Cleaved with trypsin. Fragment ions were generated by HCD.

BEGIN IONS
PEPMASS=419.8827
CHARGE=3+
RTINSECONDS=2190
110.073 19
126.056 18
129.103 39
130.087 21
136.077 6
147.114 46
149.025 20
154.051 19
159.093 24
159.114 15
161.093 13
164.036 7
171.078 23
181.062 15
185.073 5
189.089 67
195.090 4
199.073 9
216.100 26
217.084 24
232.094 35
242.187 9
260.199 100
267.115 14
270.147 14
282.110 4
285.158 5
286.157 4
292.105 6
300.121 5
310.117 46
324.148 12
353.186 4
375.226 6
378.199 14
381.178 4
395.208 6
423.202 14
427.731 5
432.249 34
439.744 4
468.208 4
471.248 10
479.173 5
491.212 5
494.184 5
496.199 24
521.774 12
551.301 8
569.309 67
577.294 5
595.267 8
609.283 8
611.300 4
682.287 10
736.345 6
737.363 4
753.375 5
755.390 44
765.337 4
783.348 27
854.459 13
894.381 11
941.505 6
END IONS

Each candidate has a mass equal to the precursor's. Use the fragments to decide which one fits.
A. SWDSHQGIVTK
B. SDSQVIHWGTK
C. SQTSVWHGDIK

C: SQTSVWHGDIK.

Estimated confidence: 99%
Matched peaks: {"260.199": "y2", "189.089": "TS internal", "569.309": "y5", "310.117": "HGD internal", "147.114": "y1", "755.390": "y6", "129.103": "y1-18", "432.249": "y4", "216.100": "b2", "159.093": "W immonium", "496.199": "WHGD internal", "171.078": "TS-18 internal", "130.087": "y1-17", "110.073": "H immonium", "378.199": "y6^2+", "423.202": "HGDI internal", "854.459": "y7", "161.093": "TS-28 internal", "521.774": "y9^2+", "324.148": "WH internal", "471.248": "y8^2+", "199.073": "b2-17", "242.187": "y2-18", "551.301": "y5-18", "375.226": "y3", "491.212": "b9-17^2+", "427.731": "y7^2+", "577.294": "y10-17^2+", "300.121": "b3-17", "285.158": "y5^2+", "286.157": "VW internal", "195.090": "HG internal"}